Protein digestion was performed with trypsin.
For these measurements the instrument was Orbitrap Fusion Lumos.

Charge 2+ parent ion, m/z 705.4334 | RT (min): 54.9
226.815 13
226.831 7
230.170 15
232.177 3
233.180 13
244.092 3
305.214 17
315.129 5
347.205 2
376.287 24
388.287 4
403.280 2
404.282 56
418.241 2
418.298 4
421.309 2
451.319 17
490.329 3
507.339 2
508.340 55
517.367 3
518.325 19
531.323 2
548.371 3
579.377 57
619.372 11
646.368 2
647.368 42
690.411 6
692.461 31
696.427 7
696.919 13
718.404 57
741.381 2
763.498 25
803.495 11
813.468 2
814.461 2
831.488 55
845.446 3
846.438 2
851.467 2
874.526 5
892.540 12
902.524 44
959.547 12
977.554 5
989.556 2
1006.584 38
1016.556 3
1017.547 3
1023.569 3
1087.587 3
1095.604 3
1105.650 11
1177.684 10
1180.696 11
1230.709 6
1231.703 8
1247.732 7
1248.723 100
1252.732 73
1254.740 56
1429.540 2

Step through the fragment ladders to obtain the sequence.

The precursor's neutral mass is 1408.852 Da, given m/z 705.4334 and charge 2+.

For the y series, read from the C-terminus and start from water plus a proton (19.018):
y1 451.319: +432.301 = K(+304.21)
y2 508.340: +57.021 = G
y3 579.377: +71.037 = A
y4 692.461: +113.084 = L/I
y5 763.498: +71.037 = A
y6 892.540: +129.042 = E
y7 1006.584: +114.044 = N
Delta mass, final y ion to intact peptide (MH+): 403.28 = V with the terminal +304.21

b ions in order from the N-terminus, measured from a proton (1.007):
b1 404.282: +403.275 = V with the terminal +304.21
b2 518.325: +114.043 = N
b3 647.368: +129.043 = E
b4 718.404: +71.036 = A
b5 831.488: +113.084 = L/I
b6 902.524: +71.036 = A
b7 959.547: +57.023 = G
Mass difference, last b ion to MH+ minus H2O: 432.30 = K(+304.21)

The spectrum matches [+304.2071]-VNEALAGK[+304.2071], whose calculated mass is 1408.854 Da. The mass differences alone cannot distinguish L from I.

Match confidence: confident, 99%
Interpreted peaks: 451.32 = y1, 508.34 = y2, 579.38 = y3, 692.46 = y4, 763.50 = y5, 892.54 = y6, 1006.58 = y7, 404.28 = b1, 518.33 = b2, 647.37 = b3, 718.40 = b4, 831.49 = b5, 902.52 = b6, 959.55 = b7, 874.53 = y6-H2O, 989.56 = y7-NH3, 814.46 = b5-NH3, 376.29 = a1, 490.33 = a2, 619.37 = a3, 690.41 = a4, 803.50 = a5, 696.43 = precursor-H2O^2, 696.92 = precursor-NH3^2, 244.09 = internal NE, 315.13 = internal NEA, 305.21 = intact tag